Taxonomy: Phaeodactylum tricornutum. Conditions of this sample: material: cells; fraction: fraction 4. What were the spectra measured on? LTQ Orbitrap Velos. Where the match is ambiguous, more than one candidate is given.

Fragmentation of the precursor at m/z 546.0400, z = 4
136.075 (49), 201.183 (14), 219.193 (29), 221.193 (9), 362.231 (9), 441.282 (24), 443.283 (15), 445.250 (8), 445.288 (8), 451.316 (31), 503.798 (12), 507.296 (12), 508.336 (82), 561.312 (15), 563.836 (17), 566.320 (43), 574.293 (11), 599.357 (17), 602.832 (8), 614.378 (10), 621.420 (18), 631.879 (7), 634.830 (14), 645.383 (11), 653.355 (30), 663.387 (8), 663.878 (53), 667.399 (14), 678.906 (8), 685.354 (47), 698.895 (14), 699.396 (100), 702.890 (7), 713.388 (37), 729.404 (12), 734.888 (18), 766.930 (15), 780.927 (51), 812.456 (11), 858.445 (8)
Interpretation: (+304.21)-GFGFVTM(+15.99)DK(+304.21)EAAQR, 99%
Modified residues: an iTRAQ 8-plex tag on the N-terminus, oxidation on M7 and an iTRAQ 8-plex tag on K9 | Theoretical neutral mass: 2180.1509 Da | Measured neutral mass: 2180.131 Da | Residues whose order the peaks leave open: F2-G3, A11-R14
Annotation: y4 = 445.250; y5 = 574.293; y6++ = 503.798; y7++ = 561.312; y8++ = 634.830; y9++ = 685.354; y10++ = 734.888; b1 = 362.231; b3 = 566.320; b4 = 713.388; b5 = 812.456; y8-CH4SO++ = 602.832; y9-CH4SO++ = 653.355; y10-CH4SO++ = 702.890